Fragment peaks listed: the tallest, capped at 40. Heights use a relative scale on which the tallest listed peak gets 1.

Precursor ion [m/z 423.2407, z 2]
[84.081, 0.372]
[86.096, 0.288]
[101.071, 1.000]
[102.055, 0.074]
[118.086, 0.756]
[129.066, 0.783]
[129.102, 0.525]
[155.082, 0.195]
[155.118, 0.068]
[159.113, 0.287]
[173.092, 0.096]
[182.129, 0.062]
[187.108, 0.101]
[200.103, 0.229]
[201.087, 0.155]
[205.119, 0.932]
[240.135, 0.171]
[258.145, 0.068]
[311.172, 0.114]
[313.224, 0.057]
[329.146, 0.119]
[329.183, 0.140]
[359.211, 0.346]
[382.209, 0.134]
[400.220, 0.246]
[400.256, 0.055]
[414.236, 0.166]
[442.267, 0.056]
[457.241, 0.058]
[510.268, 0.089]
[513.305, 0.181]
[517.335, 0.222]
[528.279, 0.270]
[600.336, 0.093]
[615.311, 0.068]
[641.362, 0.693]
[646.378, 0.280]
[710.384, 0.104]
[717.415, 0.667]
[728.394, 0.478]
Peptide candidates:
* GAAEKAISV (0.99)
Modifications: none | Formula: C36H64N10O13 | Backbone bonds with an ion: 7 of 8 | Neutral mass: 844.467 Da | Stretches of unproven order: G1-A2
Peak identities: 84.081 imm. K-NH3, 86.096 imm. L/I, 101.071 a2, 102.055 imm. E, 118.086 y1, 129.066 b2, 173.092 int(AE-CO), 187.108 y2-H2O, 200.103 b3, 201.087 int(AE), 205.119 y2, 240.135 int(EK-H2O), 258.145 int(EK), 311.172 int(AEK-H2O), 313.224 int(KAI), 329.146 b4, 329.183 int(AEK), 359.211 y7++, 400.220 int(AAEK), 400.256 int(KAIS), 414.236 precursor-H2O++, 442.267 int(EKAI), 457.241 b5, 510.268 b6-H2O, 517.335 y5, 528.279 b6, 641.362 b7, 646.378 y6, 710.384 b8-H2O, 717.415 y7, 728.394 b8

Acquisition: The specimen is from Homo sapiens. Sample conditions: run type: fraction series; strain: SK-N-MC expressing HLA-A*02:01; material: cells; health: Ewing sarcoma; treatment: interferon gamma; dose: 100 IU/mL; time: 24 h; extract: HLA class I peptides (bb7.2 immunoprecipitation); fraction: 2. The peptides went into the measurement without being digested by a protease. MS instrument: Orbitrap Fusion | fragmentation: HCD.